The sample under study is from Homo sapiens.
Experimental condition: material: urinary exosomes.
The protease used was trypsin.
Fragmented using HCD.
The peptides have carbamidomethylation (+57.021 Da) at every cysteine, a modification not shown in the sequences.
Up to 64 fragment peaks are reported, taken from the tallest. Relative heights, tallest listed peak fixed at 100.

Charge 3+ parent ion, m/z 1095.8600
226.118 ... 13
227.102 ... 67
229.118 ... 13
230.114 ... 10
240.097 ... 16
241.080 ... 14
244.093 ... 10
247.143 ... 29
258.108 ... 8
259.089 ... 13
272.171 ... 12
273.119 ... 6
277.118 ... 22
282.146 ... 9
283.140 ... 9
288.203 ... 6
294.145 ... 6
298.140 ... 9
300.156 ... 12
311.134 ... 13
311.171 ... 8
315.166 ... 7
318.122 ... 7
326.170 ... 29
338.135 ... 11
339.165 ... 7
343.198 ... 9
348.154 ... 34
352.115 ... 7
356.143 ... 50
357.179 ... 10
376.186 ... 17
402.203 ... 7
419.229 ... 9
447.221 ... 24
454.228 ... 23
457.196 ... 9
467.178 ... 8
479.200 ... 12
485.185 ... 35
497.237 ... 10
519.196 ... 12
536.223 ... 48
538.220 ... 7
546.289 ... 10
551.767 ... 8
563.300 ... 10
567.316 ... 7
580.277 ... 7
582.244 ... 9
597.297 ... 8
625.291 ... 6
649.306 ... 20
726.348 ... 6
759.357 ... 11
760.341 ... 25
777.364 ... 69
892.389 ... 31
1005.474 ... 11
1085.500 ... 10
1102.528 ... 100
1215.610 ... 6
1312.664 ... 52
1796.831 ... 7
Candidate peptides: {"VFEAVEQASNLTQAPEEEPIPLDQLGGSCR via the M+1 peak": "fairly confident, 85%"}
Mods: only the fixed ones | Calculated mass: 3283.5667 Da | Share of listed intensity explained: 86% | Bonds covered: 14 of 29 | Organism: Homo sapiens
Peak identities:
479.200 y4
536.223 y5
649.306 y6
777.364 y7
892.389 y8
1005.474 y9
1102.528 y10
551.767 y10++
1215.610 y11
1312.664 y12
1796.831 y16
247.143 b2
376.186 b3
447.221 b4
546.289 b5
318.122 y2-NH3
519.196 y5-NH3
759.357 y7-H2O
760.341 y7-NH3
1085.500 y10-NH3
419.229 a4
227.102 int(PE)
229.118 int(VE)
230.114 int(TQ)
240.097 int(EQ-H2O)
241.080 int(EE-H2O)
244.093 int(DQ)
258.108 int(EQ)
259.089 int(EE)
273.119 int(ASN)
277.118 int(FE)
282.146 int(EAV-H2O)
298.140 int(APE)
300.156 int(EAV)
315.166 int(SNL)
326.170 int(PLD)
338.135 int(PEE-H2O)
339.165 int(VEQ-H2O)
343.198 int(LTQ)
348.154 int(FEA)
356.143 int(PEE)
357.179 int(VEQ)
454.228 int(PLDQ)
485.185 int(PEEE)
567.316 int(PLDQL)